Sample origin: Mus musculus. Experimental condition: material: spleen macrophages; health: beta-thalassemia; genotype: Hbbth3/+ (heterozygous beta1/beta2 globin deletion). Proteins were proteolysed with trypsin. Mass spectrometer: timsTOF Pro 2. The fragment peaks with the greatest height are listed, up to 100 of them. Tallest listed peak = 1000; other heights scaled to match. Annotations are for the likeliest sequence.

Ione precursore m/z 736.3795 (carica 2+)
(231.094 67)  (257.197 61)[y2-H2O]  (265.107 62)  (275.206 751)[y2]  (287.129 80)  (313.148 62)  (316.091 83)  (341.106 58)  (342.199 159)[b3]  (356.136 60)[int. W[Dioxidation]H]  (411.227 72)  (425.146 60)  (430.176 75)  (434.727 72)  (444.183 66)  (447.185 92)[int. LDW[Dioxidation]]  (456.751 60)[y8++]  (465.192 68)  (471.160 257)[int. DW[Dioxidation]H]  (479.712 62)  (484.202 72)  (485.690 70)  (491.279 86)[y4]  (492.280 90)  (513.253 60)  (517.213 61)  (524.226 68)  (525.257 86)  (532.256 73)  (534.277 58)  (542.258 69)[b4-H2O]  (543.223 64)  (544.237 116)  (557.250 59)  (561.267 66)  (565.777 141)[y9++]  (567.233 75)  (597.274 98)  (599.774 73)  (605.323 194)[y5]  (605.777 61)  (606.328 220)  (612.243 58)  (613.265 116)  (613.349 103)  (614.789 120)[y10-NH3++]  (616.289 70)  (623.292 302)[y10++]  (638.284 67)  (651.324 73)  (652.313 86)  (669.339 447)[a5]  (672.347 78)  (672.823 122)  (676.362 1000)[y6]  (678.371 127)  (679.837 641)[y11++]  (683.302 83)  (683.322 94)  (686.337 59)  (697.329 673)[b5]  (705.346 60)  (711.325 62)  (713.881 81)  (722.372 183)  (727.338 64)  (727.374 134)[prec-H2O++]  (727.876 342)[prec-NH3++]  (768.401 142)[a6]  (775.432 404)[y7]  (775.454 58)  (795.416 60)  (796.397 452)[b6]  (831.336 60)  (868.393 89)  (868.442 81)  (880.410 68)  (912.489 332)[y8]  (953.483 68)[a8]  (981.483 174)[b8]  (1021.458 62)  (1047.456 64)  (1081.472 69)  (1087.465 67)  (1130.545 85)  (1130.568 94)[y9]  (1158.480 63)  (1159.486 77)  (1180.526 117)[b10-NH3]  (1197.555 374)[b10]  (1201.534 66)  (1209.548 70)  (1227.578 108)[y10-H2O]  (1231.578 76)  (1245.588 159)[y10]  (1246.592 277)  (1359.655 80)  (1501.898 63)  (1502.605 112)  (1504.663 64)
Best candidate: ILDW[Dioxidation]HVANTDKK
Confidence: 0.90
Molecular formula: C65H102N18O21 | Calculated monoisotopic mass: 1470.7467 Da | Mass error: -1.5 ppm | Neutral mass: 1470.744 Da | Order not fixed by the main ion series: T9-D10